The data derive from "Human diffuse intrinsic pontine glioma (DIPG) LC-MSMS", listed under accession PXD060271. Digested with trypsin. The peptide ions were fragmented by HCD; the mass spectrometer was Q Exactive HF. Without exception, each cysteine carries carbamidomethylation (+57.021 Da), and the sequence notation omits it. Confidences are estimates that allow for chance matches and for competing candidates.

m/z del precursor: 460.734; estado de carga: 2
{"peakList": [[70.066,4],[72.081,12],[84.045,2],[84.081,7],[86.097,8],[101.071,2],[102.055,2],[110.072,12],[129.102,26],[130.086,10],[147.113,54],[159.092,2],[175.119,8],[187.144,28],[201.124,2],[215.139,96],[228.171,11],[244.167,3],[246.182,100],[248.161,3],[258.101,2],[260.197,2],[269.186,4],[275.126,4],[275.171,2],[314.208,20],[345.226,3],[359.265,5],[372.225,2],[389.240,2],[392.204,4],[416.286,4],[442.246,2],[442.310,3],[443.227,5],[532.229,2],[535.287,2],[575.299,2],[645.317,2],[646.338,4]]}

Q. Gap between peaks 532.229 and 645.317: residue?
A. For a gap of 113.088, the match is leucine or isoleucine (L/I), with residue mass 113.084.

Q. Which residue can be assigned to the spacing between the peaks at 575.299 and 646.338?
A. That is a gap of 71.039, so it matches alanine (A) (residue mass 71.037).

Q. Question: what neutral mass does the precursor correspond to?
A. 919.453 Da, found by subtracting 1.00728 from the m/z and multiplying the difference by 2.

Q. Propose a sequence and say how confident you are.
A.
#1 HHAADLEK - 99%

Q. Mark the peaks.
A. 147.11 (y1), 129.10 (y1-H2O), 110.07 (imm(H)), 130.09 (y1-NH3), 86.10 (imm(L/I)), 84.08 (imm(K-NH3)), 392.20 (y7++), 646.34 (y6), 275.13 (b2), 102.06 (imm(E)), 532.23 (b5), 84.05 (imm(E-H2O)), 645.32 (b6), 389.24 (y3), 575.30 (y5)

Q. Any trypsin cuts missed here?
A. No, none.